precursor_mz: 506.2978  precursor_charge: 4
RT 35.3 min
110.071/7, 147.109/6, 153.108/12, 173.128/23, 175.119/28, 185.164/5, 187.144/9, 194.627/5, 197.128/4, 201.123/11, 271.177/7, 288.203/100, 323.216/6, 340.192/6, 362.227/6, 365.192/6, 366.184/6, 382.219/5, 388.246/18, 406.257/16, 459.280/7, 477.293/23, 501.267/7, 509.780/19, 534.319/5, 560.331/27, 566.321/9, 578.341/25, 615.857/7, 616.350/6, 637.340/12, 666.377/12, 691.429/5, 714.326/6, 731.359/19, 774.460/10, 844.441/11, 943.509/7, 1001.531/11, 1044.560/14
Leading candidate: (+304.21)-TATITVLPQRPHDLR
Estimated probability: 99%
Chemical formula: C82[13C]7H152N27[15N]O25 | Precursor mass error: -3.3 ppm | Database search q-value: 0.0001 | Observed mass: 2021.162 Da | Order not shown by the fragments: P8-R10, P11-D13
Matched peaks:
- 110.071: imm. H
- 173.128: int(TV-CO)
- 175.119: y1
- 201.123: int(TV)
- 271.177: y2-NH3
- 288.203: y2
- 340.192: y8+++
- 382.219: int(PQR)
- 406.257: b1
- 477.293: b2
- 501.267: y8-NH3++
- 509.780: y8++
- 560.331: b3-H2O
- 566.321: y9++
- 578.341: b3
- 615.857: y10++
- 637.340: y5
- 666.377: y11++
- 691.429: b4
- 731.359: int(PQRPHD)
- 774.460: b5-H2O
- 1001.531: y8-NH3

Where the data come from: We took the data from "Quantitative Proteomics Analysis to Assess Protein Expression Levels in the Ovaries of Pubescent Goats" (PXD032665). Sample: Capra hircus. Conditions of this sample: strain: Anhui white goat; material: ovary; itraq mix: prepubertal and pubertal ovaries. Peptides were produced with trypsin as the protease. MS used: Q Exactive HF.